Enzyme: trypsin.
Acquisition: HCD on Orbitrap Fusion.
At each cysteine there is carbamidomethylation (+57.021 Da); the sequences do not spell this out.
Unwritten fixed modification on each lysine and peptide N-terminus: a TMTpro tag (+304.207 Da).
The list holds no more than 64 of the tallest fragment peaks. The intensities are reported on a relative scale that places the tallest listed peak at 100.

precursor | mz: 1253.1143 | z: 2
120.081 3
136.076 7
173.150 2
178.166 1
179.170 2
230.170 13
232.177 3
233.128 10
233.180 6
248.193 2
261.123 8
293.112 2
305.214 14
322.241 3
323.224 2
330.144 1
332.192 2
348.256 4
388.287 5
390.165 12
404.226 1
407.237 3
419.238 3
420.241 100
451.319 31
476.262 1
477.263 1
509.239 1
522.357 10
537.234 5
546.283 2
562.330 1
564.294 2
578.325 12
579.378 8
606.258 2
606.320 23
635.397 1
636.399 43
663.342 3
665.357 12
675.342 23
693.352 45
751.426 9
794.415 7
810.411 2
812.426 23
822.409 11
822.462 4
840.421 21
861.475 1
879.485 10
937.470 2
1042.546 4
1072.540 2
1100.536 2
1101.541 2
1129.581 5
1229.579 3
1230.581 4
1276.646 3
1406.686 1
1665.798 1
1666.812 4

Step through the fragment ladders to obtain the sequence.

The precursor at m/z 1253.1143, charge 2+, has a neutral mass of 2504.214 Da.

The y series is read from the C-terminus and starts from water plus a proton (19.018):
y1 451.319: +432.301 = K(+304.21)
y2 522.357: +71.038 = A
y3 579.378: +57.021 = G
y4 636.399: +57.021 = G
y5 751.426: +115.027 = D
y6 822.462: +71.036 = A
y7 879.485: +57.023 = G
y8 1042.546: +163.061 = Y
y9 1129.581: +87.035 = S
y10 1276.646: +147.065 = F
y 1665.798: +389.152 = an unread stretch
Delta (MH+ - last y): 839.42 = an unread stretch

Beginning at a proton (1.007), read the b ions from the N-terminus:
b1 420.241: +419.234 = D with the terminal +304.21
b2 606.320: +186.079 = W
b3 693.352: +87.032 = S
b4 840.421: +147.069 = F
b5 937.470: +97.049 = P
b6 1100.536: +163.066 = Y
b7 1229.579: +129.043 = E

Peptide match DWSFPYEFSYGADGGAK; calc. mass 2504.215 Da.

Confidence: 99%
Assigned peaks:
m/z 120.081: imm(F)
m/z 136.076: imm(Y)
m/z 233.128: internal PY-CO
m/z 261.123: internal PY
m/z 293.112: internal YE
m/z 305.214: intact tag
m/z 390.165: internal PYE
m/z 420.241: b1
m/z 451.319: y1
m/z 522.357: y2
m/z 537.234: internal FPYE
m/z 578.325: a2
m/z 579.378: y3
m/z 606.320: b2
m/z 636.399: y4
m/z 665.357: a3
m/z 675.342: b3-H2O
m/z 693.352: b3
m/z 751.426: y5
m/z 812.426: a4
m/z 822.409: b4-H2O
m/z 822.462: y6
m/z 840.421: b4
m/z 861.475: y7-H2O
m/z 879.485: y7
m/z 937.470: b5
m/z 1042.546: y8
m/z 1072.540: a6
m/z 1100.536: b6
m/z 1101.541: b6 13C
m/z 1129.581: y9
m/z 1229.579: b7
m/z 1230.581: b7 13C
m/z 1276.646: y10
m/z 1665.798: y13